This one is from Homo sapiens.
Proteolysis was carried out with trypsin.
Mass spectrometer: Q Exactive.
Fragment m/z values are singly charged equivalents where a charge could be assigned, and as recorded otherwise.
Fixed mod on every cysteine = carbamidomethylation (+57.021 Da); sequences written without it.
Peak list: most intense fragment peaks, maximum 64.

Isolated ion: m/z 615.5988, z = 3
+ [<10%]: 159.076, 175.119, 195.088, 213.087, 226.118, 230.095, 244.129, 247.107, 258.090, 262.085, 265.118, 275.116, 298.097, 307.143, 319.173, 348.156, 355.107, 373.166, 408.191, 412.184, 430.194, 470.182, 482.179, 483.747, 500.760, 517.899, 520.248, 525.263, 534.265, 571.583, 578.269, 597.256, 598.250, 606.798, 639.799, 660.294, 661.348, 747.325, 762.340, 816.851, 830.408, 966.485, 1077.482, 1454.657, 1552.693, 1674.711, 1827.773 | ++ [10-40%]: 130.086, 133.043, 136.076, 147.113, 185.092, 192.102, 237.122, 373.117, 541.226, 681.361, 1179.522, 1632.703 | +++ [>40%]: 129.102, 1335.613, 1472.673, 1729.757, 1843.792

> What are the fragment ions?
147.113 is y1 +K; 307.143 is y2 +C; 408.191 is y3 +T; 762.340 is y6 +PQE; 1179.522 is y9 +TCR; 639.799 is y10(2+) +V; 1335.613 is y11 +G; 1472.673 is y12 +H; 1632.703 is y13 +C; 816.851 is y13(2+); 1729.757 is y14 +P; 213.087 is b2 +DP; 373.117 is b3 +C; 129.102 is y1-H2O; 130.086 is y1-NH3; 373.166 is y6-NH3(2+); 1454.657 is y12-H2O; 355.107 is b3-H2O; 185.092 is a2; 195.088 is int(HG); 226.118 is int(PQ); 230.095 is int(PC-CO); 258.090 is int(PC); 262.085 is int(TC); 298.097 is int(CH); 133.043 is immonium C(cam)

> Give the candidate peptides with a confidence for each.
1. DPCHGVTCRPQETCK [99%]

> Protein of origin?
IgGFc-binding protein (FCGBP, Q9Y6R7), residues 1643 to 1657.

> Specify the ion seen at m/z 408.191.
The ion y3 accounts for m/z 408.191: the last 3 residues (TCK), charge 1+.

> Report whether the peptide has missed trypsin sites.
It has none.

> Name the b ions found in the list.
b2 and b3.